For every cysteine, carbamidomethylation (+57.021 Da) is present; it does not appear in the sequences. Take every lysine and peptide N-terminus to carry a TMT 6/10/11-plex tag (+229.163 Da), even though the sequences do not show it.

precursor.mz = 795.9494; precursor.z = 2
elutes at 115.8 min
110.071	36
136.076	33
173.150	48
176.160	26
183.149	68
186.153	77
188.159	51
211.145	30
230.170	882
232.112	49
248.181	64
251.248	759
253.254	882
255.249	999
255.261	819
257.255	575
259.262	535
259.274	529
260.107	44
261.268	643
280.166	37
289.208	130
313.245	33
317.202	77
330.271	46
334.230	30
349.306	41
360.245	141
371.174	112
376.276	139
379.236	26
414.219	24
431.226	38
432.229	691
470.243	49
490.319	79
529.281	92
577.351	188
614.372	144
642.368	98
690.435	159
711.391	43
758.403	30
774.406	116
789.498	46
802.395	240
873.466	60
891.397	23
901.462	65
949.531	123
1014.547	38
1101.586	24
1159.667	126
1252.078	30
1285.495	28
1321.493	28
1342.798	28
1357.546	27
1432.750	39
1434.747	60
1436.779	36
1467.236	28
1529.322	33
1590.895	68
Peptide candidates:
1. SDPICVLSNK | 0.99
Modified residues: only the fixed ones
Elemental formula: C63[13C]8H121N15[15N]2O21S
Calculated mass: 1589.8853 Da
Precursor error: -0.6 ppm
Bond coverage: 9 of 9
Measured neutral mass: 1589.884 Da
Explained peaks:
376.276,y1
490.319,y2
577.351,y3
690.435,y4
789.498,y5
949.531,y6
1159.667,y8
317.202,b1
432.229,b2
529.281,b3
642.368,b4
802.395,b5
901.462,b6
1014.547,b7
1101.586,b8
414.219,b2-H2O
289.208,a1
614.372,a4
774.406,a5
873.466,a6
1590.895,precursor
371.174,internal-PIC
470.243,internal-PICV
230.170,cleaved tag

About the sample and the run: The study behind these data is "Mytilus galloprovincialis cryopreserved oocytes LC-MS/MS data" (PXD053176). The specimen is from Mytilus galloprovincialis. Sample conditions: material: oocytes; multiplexed conditions: seawater control, DMSO 1.5 M, ethylene glycol 1.5 M, each cryoprotectant with flash freezing or monitored slow freezing; fraction: 5. The enzyme used for digestion was trypsin. What were the spectra measured on? LTQ Orbitrap Elite.